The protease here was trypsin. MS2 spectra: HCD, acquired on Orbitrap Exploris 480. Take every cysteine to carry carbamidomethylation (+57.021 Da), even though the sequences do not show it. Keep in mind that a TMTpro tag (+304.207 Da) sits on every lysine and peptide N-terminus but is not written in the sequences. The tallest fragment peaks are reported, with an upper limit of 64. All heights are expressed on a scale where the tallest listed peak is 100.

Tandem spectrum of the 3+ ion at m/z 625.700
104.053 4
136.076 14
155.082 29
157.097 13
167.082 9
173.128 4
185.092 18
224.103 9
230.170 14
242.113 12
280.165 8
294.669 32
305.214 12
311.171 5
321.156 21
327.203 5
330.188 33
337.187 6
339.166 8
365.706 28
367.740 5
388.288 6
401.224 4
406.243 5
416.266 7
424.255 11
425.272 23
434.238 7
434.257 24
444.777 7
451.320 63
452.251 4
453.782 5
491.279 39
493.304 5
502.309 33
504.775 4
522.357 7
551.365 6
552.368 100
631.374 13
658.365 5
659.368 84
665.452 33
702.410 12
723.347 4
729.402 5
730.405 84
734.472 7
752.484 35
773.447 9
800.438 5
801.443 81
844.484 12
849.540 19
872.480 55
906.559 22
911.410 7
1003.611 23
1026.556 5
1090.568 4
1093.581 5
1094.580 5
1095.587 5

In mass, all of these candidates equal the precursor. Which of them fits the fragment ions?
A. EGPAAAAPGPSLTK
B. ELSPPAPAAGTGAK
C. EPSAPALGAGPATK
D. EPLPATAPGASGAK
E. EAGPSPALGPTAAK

A.

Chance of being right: 99%
Fragment assignments:
451.320 y1
552.368 y2
665.452 y3
752.484 y4
849.540 y5
425.272 y5^2+
906.559 y6
453.782 y6^2+
1003.611 y7
502.309 y7^2+
434.257 b1
491.279 b2
659.368 b4
730.405 b5
801.443 b6
872.480 b7
1026.556 b9
734.472 y4-18
367.740 y4-18^2+
416.266 y5-18^2+
444.777 y6-18^2+
493.304 y7-18^2+
631.374 a4
702.410 a5
773.447 a6
844.484 a7
155.082 internal-GP
157.097 internal-PS-28
167.082 internal-PS-18
185.092 internal-PS
224.103 internal-GPS-18
242.113 internal-GPS
311.171 internal-PAAA
339.166 internal-PGPS
452.251 internal-PGPSL
305.214 cleaved tag